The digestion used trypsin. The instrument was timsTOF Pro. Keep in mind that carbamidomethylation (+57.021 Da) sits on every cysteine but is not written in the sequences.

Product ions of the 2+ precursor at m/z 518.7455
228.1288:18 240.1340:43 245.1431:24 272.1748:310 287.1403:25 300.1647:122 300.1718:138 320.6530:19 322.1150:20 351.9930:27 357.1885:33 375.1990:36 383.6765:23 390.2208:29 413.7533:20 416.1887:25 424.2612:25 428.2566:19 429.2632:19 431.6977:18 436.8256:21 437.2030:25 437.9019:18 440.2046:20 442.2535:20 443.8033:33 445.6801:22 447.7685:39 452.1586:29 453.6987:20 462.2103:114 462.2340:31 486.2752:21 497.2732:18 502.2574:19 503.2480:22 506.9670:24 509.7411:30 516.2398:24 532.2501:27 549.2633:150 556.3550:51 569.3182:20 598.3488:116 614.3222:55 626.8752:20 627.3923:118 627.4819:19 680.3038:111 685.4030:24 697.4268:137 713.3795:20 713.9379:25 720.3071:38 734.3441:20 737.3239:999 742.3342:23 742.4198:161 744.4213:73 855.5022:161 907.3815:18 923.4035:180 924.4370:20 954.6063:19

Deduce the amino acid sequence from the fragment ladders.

With m/z 518.7455 and charge 2+, the precursor has a neutral mass of 1035.476 Da.

Take water plus a proton (19.018) as the start and read the y series from the C-terminus:
y(n) 375.1990: +356.1812 = a gap, left open
y(n) 462.2340: +87.0350 = S
y(n) 549.2633: +87.0293 = S
y(n) 680.3038: +131.0405 = M
y(n) 737.3239: +57.0201 = G
y(n) 923.4035: +186.0796 = W
Gap between the last y ion and the whole peptide (MH+): 113.08 = L/I

b ladder, read from the N-terminal end, beginning with a proton (1.007):
b2 300.1718: +299.1645 = a gap (could be L/I + W, in either order)
b3 357.1885: +57.0167 = G

Result: LWGMSS{356.1812}, incomplete where a mass is shown. Any L could be I.

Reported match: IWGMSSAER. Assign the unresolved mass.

356.1812 = AER (calculated 356.181)
The peptide's calculated mass is 1035.481 Da.

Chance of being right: 99%
Interpreted peaks:
737.3239  y7
272.1748  a2
923.4035  y8
549.2633  y5
300.1718  b2
462.2103  y8^2+
680.3038  y6
720.3071  y7-NH3
375.1990  y3
357.1885  b3
462.2340  y4
509.7411  precursor-H2O^2+
287.1403  y2-NH3
453.6987  y8-NH3^2+
Probably co-isolated: KPTGTLVLDAVRPGK (3+), giving y5 556.3550, y6 627.3923, b7 697.4268, y7 742.4198, y8 855.5022